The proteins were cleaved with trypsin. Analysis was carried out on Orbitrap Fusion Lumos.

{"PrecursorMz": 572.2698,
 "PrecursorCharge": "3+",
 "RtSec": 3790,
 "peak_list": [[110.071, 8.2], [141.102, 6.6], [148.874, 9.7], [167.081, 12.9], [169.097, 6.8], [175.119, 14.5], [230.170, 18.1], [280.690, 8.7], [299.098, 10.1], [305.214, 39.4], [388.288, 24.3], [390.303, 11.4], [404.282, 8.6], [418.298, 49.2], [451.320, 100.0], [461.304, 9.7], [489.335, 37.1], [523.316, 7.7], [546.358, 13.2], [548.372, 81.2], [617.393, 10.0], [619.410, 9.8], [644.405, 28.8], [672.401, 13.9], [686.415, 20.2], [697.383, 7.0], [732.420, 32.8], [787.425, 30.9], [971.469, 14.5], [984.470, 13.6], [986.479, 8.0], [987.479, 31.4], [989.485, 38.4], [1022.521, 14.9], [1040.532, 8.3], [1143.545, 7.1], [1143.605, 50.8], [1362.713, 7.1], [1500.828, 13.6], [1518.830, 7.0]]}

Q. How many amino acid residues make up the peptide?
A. A total of 10 residues.

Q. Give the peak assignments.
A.
451.32: y1 +K[+304.2071]
548.37: y2 +P
418.30: b1 +[+304.2071]-L
489.34: b2 +A
546.36: b3 +G
617.39: y3-H3PO4
732.42: y4-H3PO4
672.40: b5-H3PO4
787.43: b6-H3PO4
390.30: a1
305.21: cleaved tag

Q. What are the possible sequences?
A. [+304.2071]-LAGS[+79.9663]GDDS[+79.9663]PK[+304.2071] [secure, 99%]

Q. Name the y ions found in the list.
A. y1 and y2.

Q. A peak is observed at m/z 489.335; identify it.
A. The ion b2 accounts for m/z 489.335: the first 2 residues (LA), charge 1+.